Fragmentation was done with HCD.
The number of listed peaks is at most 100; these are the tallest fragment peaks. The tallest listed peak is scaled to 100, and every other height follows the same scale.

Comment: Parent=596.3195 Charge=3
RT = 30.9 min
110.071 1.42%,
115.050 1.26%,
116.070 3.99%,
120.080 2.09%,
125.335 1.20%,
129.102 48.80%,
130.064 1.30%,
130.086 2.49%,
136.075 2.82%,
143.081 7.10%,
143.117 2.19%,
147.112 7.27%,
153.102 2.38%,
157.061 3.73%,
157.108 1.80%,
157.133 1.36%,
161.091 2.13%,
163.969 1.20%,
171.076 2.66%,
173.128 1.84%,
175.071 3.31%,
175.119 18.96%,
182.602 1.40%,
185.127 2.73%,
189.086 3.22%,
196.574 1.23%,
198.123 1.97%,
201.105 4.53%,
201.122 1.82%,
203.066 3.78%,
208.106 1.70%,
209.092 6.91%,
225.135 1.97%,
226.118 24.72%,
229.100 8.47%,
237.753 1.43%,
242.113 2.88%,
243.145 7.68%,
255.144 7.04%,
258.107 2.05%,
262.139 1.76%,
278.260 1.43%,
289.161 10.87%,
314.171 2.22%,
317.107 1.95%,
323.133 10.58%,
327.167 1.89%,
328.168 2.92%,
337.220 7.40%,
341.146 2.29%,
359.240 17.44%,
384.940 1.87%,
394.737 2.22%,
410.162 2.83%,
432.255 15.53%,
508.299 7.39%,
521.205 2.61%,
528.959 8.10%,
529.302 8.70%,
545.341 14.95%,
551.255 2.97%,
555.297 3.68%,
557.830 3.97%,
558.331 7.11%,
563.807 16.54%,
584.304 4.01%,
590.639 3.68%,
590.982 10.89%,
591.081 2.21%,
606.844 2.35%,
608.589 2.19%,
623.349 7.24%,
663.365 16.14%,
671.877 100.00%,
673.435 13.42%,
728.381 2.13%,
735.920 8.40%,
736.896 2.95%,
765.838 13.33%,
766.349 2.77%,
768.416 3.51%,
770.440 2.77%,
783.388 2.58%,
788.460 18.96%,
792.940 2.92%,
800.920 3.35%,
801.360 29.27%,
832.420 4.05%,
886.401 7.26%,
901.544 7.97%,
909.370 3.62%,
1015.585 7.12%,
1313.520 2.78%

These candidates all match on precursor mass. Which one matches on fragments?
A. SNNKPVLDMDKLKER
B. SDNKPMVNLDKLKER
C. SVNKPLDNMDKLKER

Choice B, SDNKPMVNLDKLKER. Matched fragment ions of the b and y series: 7 for A, 18 for B and 8 for C.

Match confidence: almost certain, 99%
Interpreted peaks:
* 157.108 = y1-H2O
* 175.071 = a2
* 175.119 = y1
* 201.105 = internal PM-CO
* 203.066 = b2
* 229.100 = internal PM
* 243.145 = internal NK
* 317.107 = b3
* 328.168 = internal PMV
* 337.220 = y5 2+
* 394.737 = y6 2+
* 432.255 = y3
* 508.299 = y8 2+
* 545.341 = y4
* 555.297 = internal PMVNL
* 557.830 = y9 2+
* 590.639 = prec-NH3 3+
* 623.349 = y10 2+
* 663.365 = y11-NH3 2+
* 671.877 = y11 2+
* 673.435 = y5
* 735.920 = y12 2+
* 770.440 = y6-H2O
* 788.460 = y6
* 792.940 = y13 2+
* 886.401 = b8
* 901.544 = y7
* 1015.585 = y8